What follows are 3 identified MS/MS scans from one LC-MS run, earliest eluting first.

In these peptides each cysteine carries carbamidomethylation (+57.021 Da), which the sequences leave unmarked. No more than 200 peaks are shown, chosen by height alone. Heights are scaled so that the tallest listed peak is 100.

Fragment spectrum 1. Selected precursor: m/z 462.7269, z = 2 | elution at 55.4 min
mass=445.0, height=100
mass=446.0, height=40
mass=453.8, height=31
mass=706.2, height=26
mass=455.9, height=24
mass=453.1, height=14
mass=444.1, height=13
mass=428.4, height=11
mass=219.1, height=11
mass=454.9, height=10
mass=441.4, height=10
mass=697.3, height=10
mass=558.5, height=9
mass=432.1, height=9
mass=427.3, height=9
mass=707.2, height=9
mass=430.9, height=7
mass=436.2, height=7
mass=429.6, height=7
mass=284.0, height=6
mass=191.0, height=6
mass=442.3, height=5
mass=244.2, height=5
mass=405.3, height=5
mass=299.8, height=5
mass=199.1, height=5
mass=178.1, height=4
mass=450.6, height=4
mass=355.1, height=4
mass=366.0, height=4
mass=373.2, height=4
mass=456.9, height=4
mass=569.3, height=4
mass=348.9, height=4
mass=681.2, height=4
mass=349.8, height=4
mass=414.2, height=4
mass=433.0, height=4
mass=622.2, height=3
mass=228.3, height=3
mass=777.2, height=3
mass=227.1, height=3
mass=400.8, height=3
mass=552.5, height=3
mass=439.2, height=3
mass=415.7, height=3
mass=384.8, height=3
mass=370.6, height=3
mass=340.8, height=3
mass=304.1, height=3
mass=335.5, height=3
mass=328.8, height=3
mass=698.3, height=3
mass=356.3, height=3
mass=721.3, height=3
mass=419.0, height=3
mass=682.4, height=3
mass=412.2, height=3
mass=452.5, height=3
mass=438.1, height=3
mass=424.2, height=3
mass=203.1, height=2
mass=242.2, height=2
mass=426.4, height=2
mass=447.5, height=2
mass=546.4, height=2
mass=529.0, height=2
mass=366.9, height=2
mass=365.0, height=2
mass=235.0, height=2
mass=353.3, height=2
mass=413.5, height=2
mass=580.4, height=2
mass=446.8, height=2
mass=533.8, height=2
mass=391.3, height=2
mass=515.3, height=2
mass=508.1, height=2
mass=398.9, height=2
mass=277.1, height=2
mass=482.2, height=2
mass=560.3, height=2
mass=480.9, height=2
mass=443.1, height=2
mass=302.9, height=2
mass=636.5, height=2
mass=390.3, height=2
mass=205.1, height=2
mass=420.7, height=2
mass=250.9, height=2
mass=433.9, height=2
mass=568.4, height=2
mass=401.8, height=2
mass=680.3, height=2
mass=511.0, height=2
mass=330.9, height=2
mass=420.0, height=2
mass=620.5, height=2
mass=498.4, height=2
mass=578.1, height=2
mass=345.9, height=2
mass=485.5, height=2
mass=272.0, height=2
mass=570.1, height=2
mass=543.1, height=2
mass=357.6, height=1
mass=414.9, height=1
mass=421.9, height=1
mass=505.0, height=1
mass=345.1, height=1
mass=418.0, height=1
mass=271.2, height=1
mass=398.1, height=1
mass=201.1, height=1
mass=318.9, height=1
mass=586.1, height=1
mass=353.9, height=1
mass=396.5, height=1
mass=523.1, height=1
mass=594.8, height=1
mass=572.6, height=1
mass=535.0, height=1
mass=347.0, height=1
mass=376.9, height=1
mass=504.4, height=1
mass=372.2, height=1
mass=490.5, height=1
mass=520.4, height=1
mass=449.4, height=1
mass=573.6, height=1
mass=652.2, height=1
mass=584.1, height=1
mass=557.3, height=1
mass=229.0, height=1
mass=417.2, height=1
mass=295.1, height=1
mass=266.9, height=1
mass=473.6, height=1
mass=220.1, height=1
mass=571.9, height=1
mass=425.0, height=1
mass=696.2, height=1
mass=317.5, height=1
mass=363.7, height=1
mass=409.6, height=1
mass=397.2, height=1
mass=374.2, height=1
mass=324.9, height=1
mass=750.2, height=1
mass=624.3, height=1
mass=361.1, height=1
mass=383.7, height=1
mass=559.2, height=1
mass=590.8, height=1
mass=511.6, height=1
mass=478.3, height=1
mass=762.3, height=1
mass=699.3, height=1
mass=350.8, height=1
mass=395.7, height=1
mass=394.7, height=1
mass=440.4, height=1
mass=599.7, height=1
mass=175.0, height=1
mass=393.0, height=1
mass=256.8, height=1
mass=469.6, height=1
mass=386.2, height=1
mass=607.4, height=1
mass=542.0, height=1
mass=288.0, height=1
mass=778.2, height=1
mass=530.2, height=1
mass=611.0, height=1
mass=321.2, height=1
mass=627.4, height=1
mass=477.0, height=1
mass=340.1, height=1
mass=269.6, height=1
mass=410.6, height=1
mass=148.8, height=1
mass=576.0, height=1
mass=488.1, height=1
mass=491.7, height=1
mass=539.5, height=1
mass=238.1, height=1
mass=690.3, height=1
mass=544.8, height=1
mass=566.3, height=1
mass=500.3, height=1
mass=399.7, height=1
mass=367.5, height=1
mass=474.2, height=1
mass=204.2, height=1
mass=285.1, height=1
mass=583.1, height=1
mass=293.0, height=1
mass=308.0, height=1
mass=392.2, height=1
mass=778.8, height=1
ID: FAFDAEPK
Probability correct: 0.95
What each peak is:
191.0	a2
219.1	b2
244.2	y2
355.1	y3-H2O
373.2	y3
374.2	y3 13C
427.3	y4-NH3
444.1	y4
453.8	precursor-H2O^2
681.2	b6
706.2	y6
707.2	y6 13C
777.2	y7
778.2	y7 13C

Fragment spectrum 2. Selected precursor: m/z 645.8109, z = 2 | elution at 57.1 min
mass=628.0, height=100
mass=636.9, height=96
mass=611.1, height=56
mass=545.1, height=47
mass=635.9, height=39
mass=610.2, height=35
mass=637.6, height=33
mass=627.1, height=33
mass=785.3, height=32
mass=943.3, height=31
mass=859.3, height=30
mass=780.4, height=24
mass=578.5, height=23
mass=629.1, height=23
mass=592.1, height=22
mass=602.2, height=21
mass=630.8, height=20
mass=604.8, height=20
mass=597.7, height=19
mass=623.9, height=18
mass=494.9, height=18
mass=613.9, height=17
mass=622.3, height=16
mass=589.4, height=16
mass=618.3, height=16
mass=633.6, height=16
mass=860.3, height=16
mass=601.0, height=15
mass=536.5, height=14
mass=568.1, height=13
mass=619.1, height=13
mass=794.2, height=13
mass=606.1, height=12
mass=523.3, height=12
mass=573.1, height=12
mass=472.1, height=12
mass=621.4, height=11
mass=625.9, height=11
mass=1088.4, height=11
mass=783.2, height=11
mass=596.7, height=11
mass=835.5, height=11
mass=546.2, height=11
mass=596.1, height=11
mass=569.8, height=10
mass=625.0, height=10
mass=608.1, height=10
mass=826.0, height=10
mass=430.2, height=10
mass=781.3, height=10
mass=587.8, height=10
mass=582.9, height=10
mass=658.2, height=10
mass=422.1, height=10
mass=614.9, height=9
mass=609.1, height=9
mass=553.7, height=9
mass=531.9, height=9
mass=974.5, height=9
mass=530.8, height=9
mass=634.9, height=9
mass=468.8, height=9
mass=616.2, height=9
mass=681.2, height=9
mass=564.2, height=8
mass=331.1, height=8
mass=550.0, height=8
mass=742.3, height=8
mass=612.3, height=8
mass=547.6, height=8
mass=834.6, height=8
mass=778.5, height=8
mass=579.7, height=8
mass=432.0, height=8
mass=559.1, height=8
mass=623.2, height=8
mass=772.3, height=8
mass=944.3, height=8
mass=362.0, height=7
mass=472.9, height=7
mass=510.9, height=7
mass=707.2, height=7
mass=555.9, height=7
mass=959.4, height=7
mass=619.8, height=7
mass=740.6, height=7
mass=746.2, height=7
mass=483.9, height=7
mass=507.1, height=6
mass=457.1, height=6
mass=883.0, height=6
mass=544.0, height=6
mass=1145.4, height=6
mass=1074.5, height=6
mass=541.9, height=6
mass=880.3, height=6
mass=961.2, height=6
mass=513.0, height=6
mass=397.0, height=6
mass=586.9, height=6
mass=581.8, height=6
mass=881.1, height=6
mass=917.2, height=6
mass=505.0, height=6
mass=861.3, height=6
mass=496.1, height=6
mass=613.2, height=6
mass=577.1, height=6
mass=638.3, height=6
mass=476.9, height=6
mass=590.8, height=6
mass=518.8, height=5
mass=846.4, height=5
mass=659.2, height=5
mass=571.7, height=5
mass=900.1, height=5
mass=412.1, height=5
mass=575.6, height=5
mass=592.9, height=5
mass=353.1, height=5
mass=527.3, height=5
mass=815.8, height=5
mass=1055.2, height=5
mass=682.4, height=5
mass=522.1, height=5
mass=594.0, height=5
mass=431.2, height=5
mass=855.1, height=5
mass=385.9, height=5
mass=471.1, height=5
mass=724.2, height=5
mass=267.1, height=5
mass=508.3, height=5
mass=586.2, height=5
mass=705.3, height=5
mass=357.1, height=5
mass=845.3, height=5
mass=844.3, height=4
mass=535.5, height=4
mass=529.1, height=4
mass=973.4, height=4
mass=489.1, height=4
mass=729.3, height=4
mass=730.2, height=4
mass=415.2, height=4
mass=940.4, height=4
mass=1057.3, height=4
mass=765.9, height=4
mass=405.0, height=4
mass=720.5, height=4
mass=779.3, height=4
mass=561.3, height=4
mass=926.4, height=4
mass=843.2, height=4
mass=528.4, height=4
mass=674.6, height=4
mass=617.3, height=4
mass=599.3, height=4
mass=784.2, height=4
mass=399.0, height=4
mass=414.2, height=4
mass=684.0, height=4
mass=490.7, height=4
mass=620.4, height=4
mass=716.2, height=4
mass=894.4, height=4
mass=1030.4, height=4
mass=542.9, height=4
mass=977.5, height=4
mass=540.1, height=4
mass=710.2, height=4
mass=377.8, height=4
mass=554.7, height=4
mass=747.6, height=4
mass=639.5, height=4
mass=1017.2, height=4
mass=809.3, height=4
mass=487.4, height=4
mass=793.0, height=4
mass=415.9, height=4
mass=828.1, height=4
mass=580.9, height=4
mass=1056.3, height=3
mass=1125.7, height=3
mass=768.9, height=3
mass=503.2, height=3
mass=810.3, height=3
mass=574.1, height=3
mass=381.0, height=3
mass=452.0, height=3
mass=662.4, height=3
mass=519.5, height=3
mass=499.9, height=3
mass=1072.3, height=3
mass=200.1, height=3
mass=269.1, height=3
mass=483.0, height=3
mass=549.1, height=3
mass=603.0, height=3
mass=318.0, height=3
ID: SDDNSNLDVLAK
Probability correct: 0.99
What each peak is:
318.0	b3
331.1	y3
414.2	b4-H2O
415.2	b4-NH3
430.2	y4 or y8^2
432.0	b4
545.1	y5 or y10^2
616.2	b6-NH3
617.3	b6-NH3 13C
636.9	precursor-H2O^2
658.2	y6
659.2	y6 13C
859.3	y8
860.3	y8 13C
943.3	b9-NH3
944.3	b9-NH3 13C
1088.4	y10

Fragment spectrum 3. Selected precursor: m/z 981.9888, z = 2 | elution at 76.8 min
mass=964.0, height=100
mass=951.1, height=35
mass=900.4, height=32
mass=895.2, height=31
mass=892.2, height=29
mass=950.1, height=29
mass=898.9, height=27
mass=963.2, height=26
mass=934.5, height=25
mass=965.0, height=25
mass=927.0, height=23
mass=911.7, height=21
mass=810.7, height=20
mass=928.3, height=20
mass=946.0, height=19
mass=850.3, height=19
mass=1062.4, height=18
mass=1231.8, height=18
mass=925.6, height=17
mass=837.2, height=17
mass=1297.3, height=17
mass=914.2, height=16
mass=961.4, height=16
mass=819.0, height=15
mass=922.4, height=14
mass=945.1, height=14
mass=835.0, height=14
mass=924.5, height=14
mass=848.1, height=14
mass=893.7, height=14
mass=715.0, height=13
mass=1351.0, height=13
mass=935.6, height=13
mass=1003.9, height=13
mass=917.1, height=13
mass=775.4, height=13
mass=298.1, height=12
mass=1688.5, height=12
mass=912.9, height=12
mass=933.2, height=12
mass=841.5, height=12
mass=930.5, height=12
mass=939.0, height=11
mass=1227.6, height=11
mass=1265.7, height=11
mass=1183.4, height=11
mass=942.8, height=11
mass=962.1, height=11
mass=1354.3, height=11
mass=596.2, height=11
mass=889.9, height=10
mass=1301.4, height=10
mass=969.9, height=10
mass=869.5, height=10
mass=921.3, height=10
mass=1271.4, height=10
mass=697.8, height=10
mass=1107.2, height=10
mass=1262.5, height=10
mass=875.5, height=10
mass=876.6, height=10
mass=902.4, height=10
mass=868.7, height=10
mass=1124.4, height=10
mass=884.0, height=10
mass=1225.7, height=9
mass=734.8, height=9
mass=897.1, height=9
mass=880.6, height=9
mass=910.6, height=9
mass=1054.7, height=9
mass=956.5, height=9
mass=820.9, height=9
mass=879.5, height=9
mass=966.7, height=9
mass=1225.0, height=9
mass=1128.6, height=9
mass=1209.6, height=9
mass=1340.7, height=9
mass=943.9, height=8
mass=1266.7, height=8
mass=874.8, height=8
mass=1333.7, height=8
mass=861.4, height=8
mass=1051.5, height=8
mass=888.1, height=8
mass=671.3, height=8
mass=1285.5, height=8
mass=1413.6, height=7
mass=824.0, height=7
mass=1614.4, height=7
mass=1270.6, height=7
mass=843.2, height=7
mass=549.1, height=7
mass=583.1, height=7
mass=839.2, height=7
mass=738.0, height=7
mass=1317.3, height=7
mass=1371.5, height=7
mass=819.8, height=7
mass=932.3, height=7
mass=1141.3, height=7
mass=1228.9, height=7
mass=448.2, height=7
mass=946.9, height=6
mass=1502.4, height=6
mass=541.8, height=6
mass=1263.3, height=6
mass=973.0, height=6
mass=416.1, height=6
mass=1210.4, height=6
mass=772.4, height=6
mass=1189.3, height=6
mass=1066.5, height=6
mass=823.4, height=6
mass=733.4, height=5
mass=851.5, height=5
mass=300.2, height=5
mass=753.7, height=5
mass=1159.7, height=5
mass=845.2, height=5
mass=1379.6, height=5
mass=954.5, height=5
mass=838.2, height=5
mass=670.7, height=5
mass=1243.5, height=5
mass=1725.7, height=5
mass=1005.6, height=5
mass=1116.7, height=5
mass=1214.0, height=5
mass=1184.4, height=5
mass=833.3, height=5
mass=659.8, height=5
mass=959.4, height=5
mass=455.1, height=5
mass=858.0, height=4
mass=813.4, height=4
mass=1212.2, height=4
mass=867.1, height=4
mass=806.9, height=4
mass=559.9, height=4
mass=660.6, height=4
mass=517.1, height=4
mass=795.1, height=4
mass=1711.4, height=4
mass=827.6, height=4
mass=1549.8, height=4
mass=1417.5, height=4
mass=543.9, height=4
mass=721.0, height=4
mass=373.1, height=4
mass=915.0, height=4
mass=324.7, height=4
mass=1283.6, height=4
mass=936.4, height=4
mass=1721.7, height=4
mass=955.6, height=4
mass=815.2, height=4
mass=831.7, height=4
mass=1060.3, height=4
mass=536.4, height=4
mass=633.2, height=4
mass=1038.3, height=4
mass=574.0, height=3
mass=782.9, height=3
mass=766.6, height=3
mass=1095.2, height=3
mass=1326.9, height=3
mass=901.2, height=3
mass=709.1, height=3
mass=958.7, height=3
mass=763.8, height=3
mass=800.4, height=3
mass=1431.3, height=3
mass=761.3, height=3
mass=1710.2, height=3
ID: LQDCLASLQSNALTICR
Probability correct: 0.90
What each peak is:
448.2	y3
517.1	b4
733.4	y6
925.6	y16^2
934.5	y8
935.6	y8 13C
1062.4	y9
1262.5	y11
1263.3	y11 13C
1283.6	b12-H2O
1333.7	y12

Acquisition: The sample was obtained from Pieris rapae rapae. The study characterizes the sperm proteome of the Cabbage White butterfly, comparing fertilizing eupyrene sperm with anucleate apyrene sperm. Sperm morphs were separated by panning from wild-caught adult males, pooled three males per biological replicate (six per morph), and analyzed label-free with technical replicates. Sample details: health: wild-caught adult male. The digesting enzyme was trypsin. Acquisition details: instrument Orbitrap Fusion Lumos, fragmentation CID. Fragments were measured at unit resolution, so match them within 0.5 m/z.